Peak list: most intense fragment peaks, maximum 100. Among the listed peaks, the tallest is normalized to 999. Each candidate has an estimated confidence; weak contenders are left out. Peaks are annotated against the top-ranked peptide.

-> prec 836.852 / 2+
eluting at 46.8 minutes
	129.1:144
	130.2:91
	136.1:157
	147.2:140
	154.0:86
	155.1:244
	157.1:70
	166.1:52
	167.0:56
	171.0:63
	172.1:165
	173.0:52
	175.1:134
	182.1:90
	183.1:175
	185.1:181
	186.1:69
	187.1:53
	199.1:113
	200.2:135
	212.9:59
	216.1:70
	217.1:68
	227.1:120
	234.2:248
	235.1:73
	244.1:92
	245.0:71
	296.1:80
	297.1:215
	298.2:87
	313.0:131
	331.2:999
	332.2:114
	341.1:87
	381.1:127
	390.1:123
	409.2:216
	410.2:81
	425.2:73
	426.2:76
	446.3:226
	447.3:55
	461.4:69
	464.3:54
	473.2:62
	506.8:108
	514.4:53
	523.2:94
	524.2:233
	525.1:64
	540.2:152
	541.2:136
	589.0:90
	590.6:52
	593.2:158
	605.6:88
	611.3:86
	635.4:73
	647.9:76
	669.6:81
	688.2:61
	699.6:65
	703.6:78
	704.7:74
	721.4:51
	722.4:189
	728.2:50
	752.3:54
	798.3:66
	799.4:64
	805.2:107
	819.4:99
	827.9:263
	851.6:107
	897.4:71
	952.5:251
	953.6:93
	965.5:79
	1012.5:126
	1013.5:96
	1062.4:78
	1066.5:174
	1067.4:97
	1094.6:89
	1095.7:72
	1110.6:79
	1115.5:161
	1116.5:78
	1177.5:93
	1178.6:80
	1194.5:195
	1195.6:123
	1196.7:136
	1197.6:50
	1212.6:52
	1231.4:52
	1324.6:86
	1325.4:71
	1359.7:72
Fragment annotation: 147.2 y1, 234.2 y2, 331.2 y3, 446.3 y4, 593.2 y5, 722.4 y6, 952.5 y8, 1115.5 y9, 1359.7 y11, 200.2 b2, 721.4 b6, 129.1 y1-H2O, 216.1 y2-H2O, 1212.6 y10-H2O, 182.1 b2-H2O, 183.1 b2-NH3, 296.1 b3-H2O, 297.1 b3-NH3, 425.2 b4-H2O, 426.2 b4-NH3, 540.2 b5-H2O, 805.2 b7-NH3, 1062.4 b9-H2O, 1324.6 b11-H2O, 172.1 a2, 827.9 prec-H2O^2+, 136.1 immonium Y, 447.3 y4 isotope, 953.6 y8 isotope, 1116.5 y9 isotope, 1325.4 b11-H2O isotope
Best match: QANEDYTEEFDPSK (confidence 99%)
Chemical formula: C71H101N17O30; Calculated monoisotopic mass: 1671.6900 Da; Explained intensity: 43%; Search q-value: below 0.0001

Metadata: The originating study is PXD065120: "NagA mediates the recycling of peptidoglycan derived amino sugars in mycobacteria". The sample analysed here came from Mycolicibacterium smegmatis. The sample: material: whole cells; medium: Middlebrook 7H9; time: mid-exponential phase (OD600 0.8); genotype: wild type. Protease used: trypsin. These spectra were measured on Orbitrap Fusion. Expect fragment mass errors of up to 0.5 m/z.